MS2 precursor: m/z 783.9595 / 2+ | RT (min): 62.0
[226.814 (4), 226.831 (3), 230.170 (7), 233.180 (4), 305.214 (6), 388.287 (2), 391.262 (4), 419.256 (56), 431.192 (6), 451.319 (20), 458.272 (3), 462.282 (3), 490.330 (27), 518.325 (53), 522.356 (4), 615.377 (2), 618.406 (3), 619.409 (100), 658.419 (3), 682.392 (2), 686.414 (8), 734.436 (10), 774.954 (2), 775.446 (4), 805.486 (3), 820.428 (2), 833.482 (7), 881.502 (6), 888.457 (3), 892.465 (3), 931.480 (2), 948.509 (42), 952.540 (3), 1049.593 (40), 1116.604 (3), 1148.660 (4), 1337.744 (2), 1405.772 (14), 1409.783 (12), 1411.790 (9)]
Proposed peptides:
1. (tmtpro)-NVPAFDPAK(tmtpro) [0.99]
PTMs: a TMTpro tag on the N-terminus and a TMTpro tag on K9
Formula: C60[13C]14H117N13[15N]4O19
Precursor error: -1.2 ppm
Cleavages seen: 8 of 8
Protein match: Uncharacterized protein (Bd2030, Q6MLI0)
Position in protein: 98-106
Taxon: Bdellovibrio bacteriovorus
Observed mass: 1565.904 Da
Order not fixed by the main ion series: none
Fragment assignments:
451.319 → y1
522.356 → y2
619.409 → y3
734.436 → y4
881.502 → y5
952.540 → y6
1049.593 → y7
1148.660 → y8
419.256 → b1
518.325 → b2
615.377 → b3
686.414 → b4
833.482 → b5
948.509 → b6
1116.604 → b8
931.480 → b6-17
391.262 → a1
490.330 → a2
658.419 → a4
805.486 → a5
774.954 → parent-18^2
775.446 → parent-17^2
431.192 → internal-PAFD
305.214 → whole tag

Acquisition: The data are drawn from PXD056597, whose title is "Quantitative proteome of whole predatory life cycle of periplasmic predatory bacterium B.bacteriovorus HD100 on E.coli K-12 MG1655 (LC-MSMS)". Species sampled: Bdellovibrio bacteriovorus HD100. Sample details: strain: HD100 and K-12 MG1655; material: cell pellet; genotype: wild type; medium: Ca/HEPES buffer. For digestion, trypsin was used. Mass spectrometer used: Orbitrap Fusion Lumos.